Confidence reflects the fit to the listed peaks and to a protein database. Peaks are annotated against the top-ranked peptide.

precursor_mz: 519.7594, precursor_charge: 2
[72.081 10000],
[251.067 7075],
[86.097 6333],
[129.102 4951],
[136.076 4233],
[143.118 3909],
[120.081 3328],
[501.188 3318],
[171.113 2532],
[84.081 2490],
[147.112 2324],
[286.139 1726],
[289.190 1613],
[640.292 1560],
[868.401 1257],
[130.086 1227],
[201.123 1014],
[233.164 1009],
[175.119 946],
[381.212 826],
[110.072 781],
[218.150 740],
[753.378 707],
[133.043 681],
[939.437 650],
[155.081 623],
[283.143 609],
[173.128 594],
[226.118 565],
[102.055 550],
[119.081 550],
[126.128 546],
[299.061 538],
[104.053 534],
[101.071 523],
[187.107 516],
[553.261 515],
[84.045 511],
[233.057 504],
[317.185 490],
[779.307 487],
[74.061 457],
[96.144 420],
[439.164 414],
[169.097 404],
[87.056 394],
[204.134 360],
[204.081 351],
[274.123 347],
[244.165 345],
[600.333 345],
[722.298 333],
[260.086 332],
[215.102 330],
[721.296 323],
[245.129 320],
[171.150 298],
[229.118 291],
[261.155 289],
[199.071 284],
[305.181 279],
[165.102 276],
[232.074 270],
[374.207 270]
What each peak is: 72.081 (imm V), 84.081 (imm K-NH3), 86.097 (imm L/I), 129.102 (y1-H2O+), 130.086 (y1-NH3+), 136.076 (imm Y), 143.118 (a2+), 147.112 (y1+), 171.113 (b2+), 201.123 (y2-NH3+), 218.150 (y2+), 229.118 (int DL), 260.086 (int SGD), 286.139 (b3+), 381.212 (y3+), 553.261 (y5+), 640.292 (y6+), 753.378 (y7+), 868.401 (y8+), 939.437 (y9+)
Proposed peptides:
1. VADLSGDYAK (near certain)
Explained intensity: 58%; Bond coverage: 8 of 9; Observed mass: 1037.504 Da; Order not fixed by the main ion series: G6-D7

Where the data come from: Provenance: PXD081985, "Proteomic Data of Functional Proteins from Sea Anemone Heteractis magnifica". Tissue lysed in urea buffer with protease inhibitors, 10 kDa ultrafiltration, TCEP reduction, iodoacetamide alkylation, acetone precipitation, trypsin digestion, C18 desalting; Easy-nanoLC 1200 with Q Exactive Plus, positive mode, HCD data-dependent acquisition. Experimental condition: organism: Heteractis magnifica; material: tentacle tissue. Digested with trypsin. Precursors were fragmented using HCD.